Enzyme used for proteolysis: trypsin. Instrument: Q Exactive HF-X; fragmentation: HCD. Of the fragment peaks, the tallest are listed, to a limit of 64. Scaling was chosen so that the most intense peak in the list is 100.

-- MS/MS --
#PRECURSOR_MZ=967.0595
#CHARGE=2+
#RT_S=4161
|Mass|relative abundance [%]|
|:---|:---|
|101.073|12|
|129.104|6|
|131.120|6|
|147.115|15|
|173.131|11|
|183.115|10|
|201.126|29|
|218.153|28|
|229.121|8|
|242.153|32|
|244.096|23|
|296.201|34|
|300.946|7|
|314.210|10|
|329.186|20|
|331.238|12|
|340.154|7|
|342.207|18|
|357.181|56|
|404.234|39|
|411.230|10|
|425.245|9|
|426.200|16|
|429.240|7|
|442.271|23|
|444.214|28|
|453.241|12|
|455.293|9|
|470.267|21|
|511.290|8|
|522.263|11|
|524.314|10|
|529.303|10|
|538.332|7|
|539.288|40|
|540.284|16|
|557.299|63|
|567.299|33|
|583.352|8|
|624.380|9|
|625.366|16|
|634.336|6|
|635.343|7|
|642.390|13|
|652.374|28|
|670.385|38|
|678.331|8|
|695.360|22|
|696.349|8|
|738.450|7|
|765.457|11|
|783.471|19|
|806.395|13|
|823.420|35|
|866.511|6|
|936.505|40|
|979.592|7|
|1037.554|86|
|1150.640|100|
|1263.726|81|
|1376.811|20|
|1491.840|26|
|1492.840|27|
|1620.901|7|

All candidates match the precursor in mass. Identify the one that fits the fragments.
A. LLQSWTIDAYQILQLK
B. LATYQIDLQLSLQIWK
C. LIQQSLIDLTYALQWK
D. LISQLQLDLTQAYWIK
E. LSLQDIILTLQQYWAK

E. Ion types: b and y; matched: 3 for A, 1 for B, 1 for C, 4 for D and 18 for E.

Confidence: secure, 99%
Ions assigned: y(9) = 1150.640 | y(8) = 1037.554 | y(10) = 1263.726 | b(5) = 557.299 | int. LQD = 357.181 | b(5)-H2O = 539.288 | y(7) = 936.505 | y(3) = 404.234 | b(6) = 670.385 | y(6) = 823.420 | b(3)-H2O = 296.201 | y(4) = 567.299 | int. LQ = 242.153 | b(2) = 201.126 | y(2) = 218.153 | b(6)-H2O = 652.374 | int. SLQD = 444.214 | y(12) iso1 = 1492.840 | y(12) = 1491.840 | int. QD = 244.096 | b(4) = 442.271 | y(5) = 695.360 | int. LQDI = 470.267 | int. SLQ = 329.186 | y(11) = 1376.811 | b(7) = 783.471 | int. DII = 342.207 | y(1) = 147.115 | y(6)-NH3 = 806.395 | a(6) = 642.390 | imm(Q) = 101.073 | a(2) = 173.131 | b(7)-H2O = 765.457 | b(3) = 314.210 | b(2)-H2O = 183.115 | a(5) = 529.303 | int. DIIL = 455.293 | b(4)-NH3 = 425.245 | int. DI = 229.121 | y(5)-NH3 = 678.331 | b(9)-H2O = 979.592 | y(1)-H2O = 129.104